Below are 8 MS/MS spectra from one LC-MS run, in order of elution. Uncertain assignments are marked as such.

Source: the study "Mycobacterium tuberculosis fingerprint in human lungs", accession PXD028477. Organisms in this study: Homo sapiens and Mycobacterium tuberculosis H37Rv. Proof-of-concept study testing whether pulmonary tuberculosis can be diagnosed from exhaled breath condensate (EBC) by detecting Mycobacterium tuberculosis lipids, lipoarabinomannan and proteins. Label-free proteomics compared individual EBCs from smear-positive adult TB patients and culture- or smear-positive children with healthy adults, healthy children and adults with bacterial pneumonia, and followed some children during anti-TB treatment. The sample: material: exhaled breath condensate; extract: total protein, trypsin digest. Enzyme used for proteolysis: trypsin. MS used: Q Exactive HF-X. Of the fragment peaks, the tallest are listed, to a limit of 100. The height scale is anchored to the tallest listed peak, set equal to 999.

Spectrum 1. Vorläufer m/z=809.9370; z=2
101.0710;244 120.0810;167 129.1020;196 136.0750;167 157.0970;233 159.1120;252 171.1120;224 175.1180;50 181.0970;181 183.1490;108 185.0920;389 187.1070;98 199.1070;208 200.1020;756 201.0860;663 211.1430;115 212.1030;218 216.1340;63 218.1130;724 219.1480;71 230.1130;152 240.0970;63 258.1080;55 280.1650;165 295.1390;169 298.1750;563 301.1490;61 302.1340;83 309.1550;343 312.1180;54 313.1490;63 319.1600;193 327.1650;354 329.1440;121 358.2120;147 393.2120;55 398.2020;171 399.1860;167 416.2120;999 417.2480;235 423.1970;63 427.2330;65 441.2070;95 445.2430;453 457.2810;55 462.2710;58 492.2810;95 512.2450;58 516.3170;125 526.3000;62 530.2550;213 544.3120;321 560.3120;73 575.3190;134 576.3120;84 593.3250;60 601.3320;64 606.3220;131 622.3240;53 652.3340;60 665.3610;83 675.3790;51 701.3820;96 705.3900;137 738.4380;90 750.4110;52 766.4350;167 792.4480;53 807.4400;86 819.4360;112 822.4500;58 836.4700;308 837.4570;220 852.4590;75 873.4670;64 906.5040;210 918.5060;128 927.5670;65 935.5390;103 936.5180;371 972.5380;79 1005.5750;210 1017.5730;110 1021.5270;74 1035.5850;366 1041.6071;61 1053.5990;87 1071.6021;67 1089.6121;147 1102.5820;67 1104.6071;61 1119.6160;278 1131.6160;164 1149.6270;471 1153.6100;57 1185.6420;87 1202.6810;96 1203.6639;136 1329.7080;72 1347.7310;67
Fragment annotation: {"218.1130": "y2+", "319.1600": "y3+", "416.2120": "y4+", "530.2550": "y5+", "185.0920": "b2+", "298.1750": "b3+", "445.2430": "b4+", "544.3120": "b5+", "601.3320": "b6+", "1089.6121": "b9+", "1203.6639": "b10+", "701.3820": "b12++", "200.1020": "y2-H2O+", "201.0860": "y2-NH3+", "301.1490": "y3-H2O+", "302.1340": "y3-NH3+", "398.2020": "y4-H2O+", "399.1860": "y4-NH3+", "512.2450": "y5-H2O+", "280.1650": "b3-H2O+", "427.2330": "b4-H2O+", "526.3000": "b5-H2O+", "873.4670": "b7-H2O+", "972.5380": "b8-H2O+", "1071.6021": "b9-H2O+", "1185.6420": "b10-H2O+", "593.3250": "b10-H2O++", "157.0970": "a2+", "417.2480": "a4+", "516.3170": "a5+", "295.1390": "int(NPT-H2O)", "309.1550": "int(PTQ-H2O)", "313.1490": "int(NPT)", "327.1650": "int(PTQ)", "358.2120": "int(PLF)", "441.2070": "int(NPTQ)", "457.2810": "int(PLFV)", "101.0710": "imm Q", "120.0810": "imm F"}
Suggested sequence: SPLFVGK[Hex]VVNPTQA
Assignment confidence: 90%
Mass error: -1.2 ppm | Matched intensity: 54% | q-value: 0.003 | Protein: Alpha-1-antiproteinase (SERPINA1, P34955) | Measured neutral mass: 1617.859 Da | Stretches of unproven order: S1-P2, K7-V9, Q13-A14

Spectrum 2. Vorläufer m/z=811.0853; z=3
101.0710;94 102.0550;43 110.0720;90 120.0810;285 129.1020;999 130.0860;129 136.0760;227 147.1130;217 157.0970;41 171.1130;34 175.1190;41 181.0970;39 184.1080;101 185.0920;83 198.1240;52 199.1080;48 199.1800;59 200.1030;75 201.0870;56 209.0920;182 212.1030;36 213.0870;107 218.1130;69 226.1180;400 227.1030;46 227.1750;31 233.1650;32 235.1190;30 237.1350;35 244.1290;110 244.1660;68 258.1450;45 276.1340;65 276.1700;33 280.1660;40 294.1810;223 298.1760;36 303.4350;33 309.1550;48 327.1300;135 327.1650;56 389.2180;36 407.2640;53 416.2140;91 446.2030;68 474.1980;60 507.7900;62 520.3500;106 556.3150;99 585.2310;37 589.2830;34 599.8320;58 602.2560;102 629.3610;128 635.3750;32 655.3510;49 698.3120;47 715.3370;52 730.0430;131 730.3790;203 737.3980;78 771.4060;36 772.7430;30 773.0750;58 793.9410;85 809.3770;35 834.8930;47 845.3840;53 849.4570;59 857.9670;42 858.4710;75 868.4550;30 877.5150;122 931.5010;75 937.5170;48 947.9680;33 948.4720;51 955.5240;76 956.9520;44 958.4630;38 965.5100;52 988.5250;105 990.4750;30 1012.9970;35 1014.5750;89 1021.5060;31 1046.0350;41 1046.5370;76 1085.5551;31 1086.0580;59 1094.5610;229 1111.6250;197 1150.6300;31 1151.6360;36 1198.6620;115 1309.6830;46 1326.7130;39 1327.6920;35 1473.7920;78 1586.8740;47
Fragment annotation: {"147.1130": "y1+", "294.1810": "y2+", "407.2640": "y3+", "520.3500": "y4+", "635.3750": "y5+", "877.5150": "y7+", "1014.5750": "y8+", "507.7900": "y8++", "1111.6250": "y9+", "556.3150": "y9++", "1198.6620": "y10+", "599.8320": "y10++", "1326.7130": "y11+", "1473.7920": "y12+", "737.3980": "y12++", "1586.8740": "y13+", "793.9410": "y13++", "857.9670": "y14++", "931.5010": "y15++", "988.5250": "y16++", "1046.0350": "y17++", "1094.5610": "y18++", "730.0430": "y18+++", "772.7430": "y19+++", "244.1290": "b2+", "845.3840": "b7+", "958.4630": "b8+", "1012.9970": "b17++", "129.1020": "y1-H2O+", "130.0860": "y1-NH3+", "276.1700": "y2-H2O+", "1309.6830": "y11-NH3+", "655.3510": "y11-NH3++", "849.4570": "y14-NH3++", "1085.5551": "y18-H2O++", "1086.0580": "y18-NH3++", "226.1180": "b2-H2O+", "227.1030": "b2-NH3+", "157.0970": "int(SP-CO)", "185.0920": "int(SP)", "199.1800": "int(LL-CO)", "213.0870": "int(PD)", "227.1750": "int(LL)", "235.1190": "int(PH)", "276.1340": "int(FQ)", "327.1300": "int(PDN)", "389.2180": "int(FQL)", "474.1980": "int(PDNF)", "602.2560": "int(PDNFQ)", "715.3370": "int(PDNFQL)", "101.0710": "imm Q", "110.0720": "imm H", "120.0810": "imm F", "730.3790": "y18+++ iso1", "773.0750": "y19+++ iso1", "858.4710": "y14++ iso1", "1046.5370": "y17++ iso1"}
Suggested sequence: DKPDNFQLFQSPHGK[Carbamidomethyl]DLLFK
Assignment confidence: 70%
Measured neutral mass: 2430.234 Da

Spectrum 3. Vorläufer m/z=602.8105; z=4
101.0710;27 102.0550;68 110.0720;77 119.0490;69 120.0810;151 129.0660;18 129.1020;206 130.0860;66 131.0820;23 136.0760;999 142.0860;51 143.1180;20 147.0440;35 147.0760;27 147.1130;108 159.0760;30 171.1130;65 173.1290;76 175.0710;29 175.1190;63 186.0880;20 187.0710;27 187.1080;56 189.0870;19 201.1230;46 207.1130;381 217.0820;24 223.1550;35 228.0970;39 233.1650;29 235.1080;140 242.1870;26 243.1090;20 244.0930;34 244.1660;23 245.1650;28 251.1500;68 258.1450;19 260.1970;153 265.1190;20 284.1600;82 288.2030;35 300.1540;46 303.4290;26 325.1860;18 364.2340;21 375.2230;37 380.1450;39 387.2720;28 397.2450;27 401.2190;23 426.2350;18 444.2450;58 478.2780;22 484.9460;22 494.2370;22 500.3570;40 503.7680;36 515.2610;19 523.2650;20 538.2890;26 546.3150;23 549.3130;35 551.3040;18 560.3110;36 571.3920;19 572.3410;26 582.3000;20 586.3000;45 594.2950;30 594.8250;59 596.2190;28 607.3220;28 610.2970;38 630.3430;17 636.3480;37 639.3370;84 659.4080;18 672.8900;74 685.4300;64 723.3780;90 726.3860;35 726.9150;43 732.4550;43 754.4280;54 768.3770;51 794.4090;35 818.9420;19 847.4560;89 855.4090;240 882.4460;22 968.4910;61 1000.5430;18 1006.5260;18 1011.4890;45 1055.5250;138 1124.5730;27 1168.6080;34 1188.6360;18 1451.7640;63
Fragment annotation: {"147.1130": "y1+", "260.1970": "y2+", "375.2230": "y3+", "538.2890": "y4+", "639.3370": "y5+", "768.3770": "y6+", "855.4090": "y7+", "968.4910": "y8+", "1055.5250": "y9+", "1168.6080": "y10+", "1451.7640": "y12+", "726.3860": "y12++", "1000.5430": "y17++", "235.1080": "b2+", "129.1020": "y1-H2O+", "130.0860": "y1-NH3+", "242.1870": "y2-H2O+", "207.1130": "a2+", "131.0820": "int(AS-CO)", "147.0760": "int(SS-CO)", "159.0760": "int(AS)", "173.1290": "int(LS-CO)", "175.0710": "int(SS)", "186.0880": "int(AN)", "189.0870": "int(SE-CO)", "201.1230": "int(LS)", "217.0820": "int(SE)", "223.1550": "int(LH-CO)", "251.1500": "int(LH)", "265.1190": "int(TY)", "284.1600": "int(PK[Carboxymethyl])", "364.2340": "int(LHL)", "380.1450": "int(TYD)", "397.2450": "int(LPK[Carboxymethyl])", "478.2780": "int(NLHL)", "102.0550": "imm E", "110.0720": "imm H", "136.0760": "imm Y"}
Suggested sequence: YASSANLHLPK[Carboxymethyl]LSISETYDLK
Assignment confidence: 75%
Measured neutral mass: 2407.213 Da

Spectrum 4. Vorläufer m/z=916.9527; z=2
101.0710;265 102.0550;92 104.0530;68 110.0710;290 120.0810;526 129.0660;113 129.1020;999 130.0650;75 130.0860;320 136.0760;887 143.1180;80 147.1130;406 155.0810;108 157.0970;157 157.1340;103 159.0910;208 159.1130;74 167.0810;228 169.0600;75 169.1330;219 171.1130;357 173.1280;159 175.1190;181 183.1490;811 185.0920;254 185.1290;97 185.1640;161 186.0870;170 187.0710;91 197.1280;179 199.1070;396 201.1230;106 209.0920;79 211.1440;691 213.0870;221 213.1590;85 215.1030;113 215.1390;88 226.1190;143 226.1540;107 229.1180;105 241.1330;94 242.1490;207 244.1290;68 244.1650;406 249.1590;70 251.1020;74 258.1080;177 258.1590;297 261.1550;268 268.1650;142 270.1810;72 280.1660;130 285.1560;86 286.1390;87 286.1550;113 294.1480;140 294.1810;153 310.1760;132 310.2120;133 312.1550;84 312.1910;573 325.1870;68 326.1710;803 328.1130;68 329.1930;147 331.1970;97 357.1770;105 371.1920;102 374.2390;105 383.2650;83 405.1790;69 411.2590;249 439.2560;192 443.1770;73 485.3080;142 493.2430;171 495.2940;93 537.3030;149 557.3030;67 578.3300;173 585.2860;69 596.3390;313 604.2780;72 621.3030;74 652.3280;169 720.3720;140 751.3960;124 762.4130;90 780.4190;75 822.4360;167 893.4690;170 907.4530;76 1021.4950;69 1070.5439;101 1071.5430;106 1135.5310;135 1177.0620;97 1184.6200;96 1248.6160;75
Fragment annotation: {"147.1130": "y1+", "294.1480": "y2+", "493.2430": "y4+", "621.3030": "y5+", "720.3720": "y6+", "1021.4950": "y8+", "1135.5310": "y9+", "1248.6160": "y10+", "215.1030": "b2+", "585.2860": "b5+", "129.1020": "y1-H2O+", "130.0860": "y1-NH3+", "405.1790": "y3-NH3+", "557.3030": "y5-CH4SO+", "604.2780": "y5-NH3+", "310.1760": "b3-H2O+", "101.0710": "imm Q", "102.0550": "imm E", "104.0530": "imm M", "159.0910": "imm W"}
Suggested sequence: VDLQEINN[Deamidated]WVQAQM[Oxidation]K
Assignment confidence: 65%
Next best: VDLQEIN[Deamidated]NWVQAQM[Oxidation]K (confidence 15%)
The doubt is over which residue is modified.
Measured neutral mass: 1831.891 Da

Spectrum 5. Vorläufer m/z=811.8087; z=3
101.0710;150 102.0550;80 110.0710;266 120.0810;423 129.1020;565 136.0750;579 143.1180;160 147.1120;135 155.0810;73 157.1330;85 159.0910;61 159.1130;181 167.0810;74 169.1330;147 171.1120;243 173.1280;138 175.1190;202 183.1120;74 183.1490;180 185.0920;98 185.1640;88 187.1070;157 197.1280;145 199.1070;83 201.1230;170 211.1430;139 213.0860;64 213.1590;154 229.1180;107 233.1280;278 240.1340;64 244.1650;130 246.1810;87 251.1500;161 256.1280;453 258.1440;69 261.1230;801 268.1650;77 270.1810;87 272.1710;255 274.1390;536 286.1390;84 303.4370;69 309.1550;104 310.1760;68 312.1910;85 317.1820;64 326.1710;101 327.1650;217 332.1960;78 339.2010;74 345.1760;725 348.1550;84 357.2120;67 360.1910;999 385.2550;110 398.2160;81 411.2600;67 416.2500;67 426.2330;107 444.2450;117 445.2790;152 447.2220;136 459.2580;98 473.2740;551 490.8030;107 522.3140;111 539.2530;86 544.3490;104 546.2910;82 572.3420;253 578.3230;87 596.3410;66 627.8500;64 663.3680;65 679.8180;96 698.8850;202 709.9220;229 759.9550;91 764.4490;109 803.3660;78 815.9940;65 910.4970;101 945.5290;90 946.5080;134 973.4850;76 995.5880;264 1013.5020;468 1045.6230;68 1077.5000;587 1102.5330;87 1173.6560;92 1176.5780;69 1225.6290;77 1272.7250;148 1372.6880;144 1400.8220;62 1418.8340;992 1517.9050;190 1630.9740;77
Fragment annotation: {"147.1120": "y1+", "246.1810": "y2+", "910.4970": "y8+", "1418.8340": "y12+", "709.9220": "y12++", "1517.9050": "y13+", "1630.9740": "y14+", "815.9940": "y14++", "995.5880": "y17++", "274.1390": "b3+", "345.1760": "b4+", "444.2450": "b5+", "129.1020": "y1-H2O+", "357.2120": "y3-H2O+", "596.3410": "y10-NH3++", "1400.8220": "y12-H2O+", "256.1280": "b3-H2O+", "327.1650": "b4-H2O+", "426.2330": "b5-H2O+", "317.1820": "a4+", "416.2500": "a5+", "240.1340": "int(SVA-H2O)", "258.1440": "int(SVA)", "268.1650": "int(AVP)", "270.1810": "int(VAV)", "360.1910": "int(VPY)", "459.2580": "int(VPYV)", "473.2740": "int(PYVI)", "572.3420": "int(PYVIV)", "102.0550": "imm E", "110.0710": "imm H", "136.0750": "imm Y"}
Suggested sequence: SSVAVPYVIVPLK[Carbamidomethyl]IGLHEVEVK
Assignment confidence: 25%
Next best: SSVAVPYVIVPLKIGLH[Carbamidomethyl]EVEVK (confidence 10%)
The doubt is over which residue is modified.
Measured neutral mass: 2432.404 Da

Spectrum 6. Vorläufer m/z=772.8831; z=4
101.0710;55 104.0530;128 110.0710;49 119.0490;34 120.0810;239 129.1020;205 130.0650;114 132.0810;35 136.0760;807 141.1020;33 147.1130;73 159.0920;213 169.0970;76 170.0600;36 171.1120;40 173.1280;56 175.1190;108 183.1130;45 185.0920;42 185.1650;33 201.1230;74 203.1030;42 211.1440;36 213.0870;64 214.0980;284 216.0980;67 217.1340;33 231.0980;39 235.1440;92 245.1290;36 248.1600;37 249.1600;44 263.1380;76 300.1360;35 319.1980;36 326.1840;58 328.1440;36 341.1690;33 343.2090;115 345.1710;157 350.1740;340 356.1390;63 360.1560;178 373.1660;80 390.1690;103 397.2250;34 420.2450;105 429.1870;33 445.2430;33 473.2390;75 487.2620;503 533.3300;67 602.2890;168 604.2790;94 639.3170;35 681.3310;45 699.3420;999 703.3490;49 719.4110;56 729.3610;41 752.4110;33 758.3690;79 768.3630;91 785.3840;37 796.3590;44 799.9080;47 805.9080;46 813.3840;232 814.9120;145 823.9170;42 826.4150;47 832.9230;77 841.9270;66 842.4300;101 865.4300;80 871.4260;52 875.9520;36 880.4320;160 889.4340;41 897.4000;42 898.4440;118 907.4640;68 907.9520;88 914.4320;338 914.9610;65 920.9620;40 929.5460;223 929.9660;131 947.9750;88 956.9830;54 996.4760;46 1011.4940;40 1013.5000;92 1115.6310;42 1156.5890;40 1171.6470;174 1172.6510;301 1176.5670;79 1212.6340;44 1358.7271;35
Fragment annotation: {"175.1190": "y1+", "343.2090": "y3+", "487.2620": "y5+", "602.2890": "y6+", "699.3420": "y7+", "350.1740": "y7++", "813.3840": "y8+", "914.4320": "y9+", "1013.5000": "y10+", "1176.5670": "y11+", "245.1290": "b3++", "785.3840": "b12++", "841.9270": "b13++", "956.9830": "b15++", "326.1840": "y3-NH3+", "681.3310": "y7-H2O+", "341.1690": "y7-H2O++", "796.3590": "y8-NH3+", "897.4000": "y9-NH3+", "832.9230": "b13-H2O++", "898.4440": "b14-H2O++", "947.9750": "b15-H2O++", "171.1120": "a2+", "141.1020": "int(PA-CO)", "169.0970": "int(PA)", "173.1280": "int(VT-CO)", "183.1130": "int(VT-H2O)", "185.0920": "int(SP)", "201.1230": "int(VT)", "213.0870": "int(PD)", "216.0980": "int(TN)", "235.1440": "int(VY-CO)", "263.1380": "int(VY)", "300.1360": "int(PAM)", "360.1560": "int(PFD)", "473.2390": "int(PFDL)", "604.2790": "int(PFDLM)", "703.3490": "int(PFDLMV)", "104.0530": "imm M", "120.0810": "imm F", "136.0760": "imm Y", "842.4300": "b13++ iso1"}
Suggested sequence: TPK[Hex]FFKPAMPFDLMVYVTNPDGSPAR
Assignment confidence: 60%
Next best: TPKFFK[Hex]PAMPFDLMVYVTNPDGSPAR (confidence 15%)
The doubt is over which residue is modified.
Measured neutral mass: 3087.503 Da

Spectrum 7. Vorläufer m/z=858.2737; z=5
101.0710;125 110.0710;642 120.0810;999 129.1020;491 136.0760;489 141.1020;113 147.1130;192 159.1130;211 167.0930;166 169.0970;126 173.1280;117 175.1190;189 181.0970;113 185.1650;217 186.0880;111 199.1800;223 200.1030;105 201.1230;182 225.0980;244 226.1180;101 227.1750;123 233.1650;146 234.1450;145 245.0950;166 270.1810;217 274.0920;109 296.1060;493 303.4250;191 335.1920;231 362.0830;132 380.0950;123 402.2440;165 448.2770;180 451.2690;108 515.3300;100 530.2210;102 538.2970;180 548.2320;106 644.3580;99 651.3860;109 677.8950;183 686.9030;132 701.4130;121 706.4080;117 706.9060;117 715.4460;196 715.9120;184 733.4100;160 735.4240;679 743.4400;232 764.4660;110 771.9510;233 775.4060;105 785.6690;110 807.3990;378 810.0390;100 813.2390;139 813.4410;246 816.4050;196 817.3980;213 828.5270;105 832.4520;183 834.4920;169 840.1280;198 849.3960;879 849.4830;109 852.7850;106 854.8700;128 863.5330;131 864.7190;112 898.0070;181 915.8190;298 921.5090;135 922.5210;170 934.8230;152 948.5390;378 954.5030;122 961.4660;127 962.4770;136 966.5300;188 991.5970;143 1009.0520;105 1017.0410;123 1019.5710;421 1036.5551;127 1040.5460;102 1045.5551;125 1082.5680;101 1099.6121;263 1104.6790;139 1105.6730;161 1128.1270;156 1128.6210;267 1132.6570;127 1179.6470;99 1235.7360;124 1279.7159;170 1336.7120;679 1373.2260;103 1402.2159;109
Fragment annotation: {"147.1130": "y1+", "234.1450": "y2+", "335.1920": "y3+", "448.2770": "y4+", "735.4240": "y7+", "834.4920": "y8+", "948.5390": "y9+", "1019.5710": "y10+", "1132.6570": "y11+", "1279.7159": "y12+", "644.3580": "y18+++", "1099.6121": "y21++", "733.4100": "y21+++", "1373.2260": "y26++", "915.8190": "y26+++", "227.1750": "b2+", "451.2690": "b4+", "538.2970": "b5+", "651.3860": "b6+", "764.4660": "b7+", "863.5330": "b8+", "1235.7360": "b12+", "771.9510": "b14++", "921.5090": "b17++", "129.1020": "y1-H2O+", "706.4080": "b13-H2O++", "1036.5551": "b19-H2O++", "199.1800": "a2+", "854.8700": "prec-NH3^5", "548.2320": "int(PSDFT)", "110.0710": "imm H", "120.0810": "imm F", "706.9060": "b13-H2O++ iso1"}
Suggested sequence: LLSHSLLVTLASH[Carbamidomethyl]LPSDFTPAVHASLDKFLANVSTVLTSK
Assignment confidence: 30%
Next best: LLSHSLLVTLASHLPSDFTPAVHASLDK[Carbamidomethyl]FLANVSTVLTSK (confidence 15%); LLSHSLLVTLASHLPSDFTPAVH[Carbamidomethyl]ASLDKFLANVSTVLTSK (confidence 10%); LLSHSLLVTLASHLPSD[Carbamidomethyl]FTPAVHASLDKFLANVSTVLTSK (confidence 5%)
The doubt is over which residue is modified.
Measured neutral mass: 4286.332 Da

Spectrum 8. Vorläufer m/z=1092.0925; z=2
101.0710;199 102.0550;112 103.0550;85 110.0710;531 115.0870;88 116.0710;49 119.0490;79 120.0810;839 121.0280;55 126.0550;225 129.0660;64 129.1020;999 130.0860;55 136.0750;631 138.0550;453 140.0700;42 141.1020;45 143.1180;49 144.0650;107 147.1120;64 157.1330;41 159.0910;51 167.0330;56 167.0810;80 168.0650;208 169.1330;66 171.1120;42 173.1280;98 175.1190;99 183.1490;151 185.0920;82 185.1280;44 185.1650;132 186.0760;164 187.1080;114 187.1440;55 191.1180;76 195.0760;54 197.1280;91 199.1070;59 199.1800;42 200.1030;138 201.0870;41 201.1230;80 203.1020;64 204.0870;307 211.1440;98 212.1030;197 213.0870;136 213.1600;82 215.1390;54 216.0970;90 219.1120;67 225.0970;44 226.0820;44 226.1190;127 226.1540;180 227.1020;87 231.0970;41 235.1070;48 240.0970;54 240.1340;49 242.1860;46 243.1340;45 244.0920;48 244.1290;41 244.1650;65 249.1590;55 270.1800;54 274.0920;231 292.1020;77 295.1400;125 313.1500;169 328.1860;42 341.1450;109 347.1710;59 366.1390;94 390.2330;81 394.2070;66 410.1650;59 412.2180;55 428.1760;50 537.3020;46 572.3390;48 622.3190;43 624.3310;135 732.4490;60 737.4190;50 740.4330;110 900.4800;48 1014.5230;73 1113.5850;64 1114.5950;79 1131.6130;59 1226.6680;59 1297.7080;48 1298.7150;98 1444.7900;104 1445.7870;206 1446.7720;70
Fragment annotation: {"147.1120": "y1+", "390.2330": "y3+", "537.3020": "y4+", "624.3310": "y5+", "737.4190": "y6+", "900.4800": "y7+", "1014.5230": "y8+", "1113.5850": "y9+", "1226.6680": "y10+", "1297.7080": "y11+", "1444.7900": "y12+", "213.1600": "b2+", "328.1860": "b3+", "1446.7720": "b13+", "129.1020": "y1-H2O+", "130.0860": "y1-NH3+", "187.1080": "y2-NH3+", "622.3190": "b6-H2O+", "185.1650": "a2+", "295.1400": "int(PNT-H2O)", "313.1500": "int(PNT)", "412.2180": "int(PNTV)", "428.1760": "int(DPNT)", "120.0810": "imm F", "136.0750": "imm Y", "1114.5950": "y9+ iso1"}
Suggested sequence: VLDPNTVFALVNYISFK[Carboxymethyl]GK
Assignment confidence: 70%
Measured neutral mass: 2182.170 Da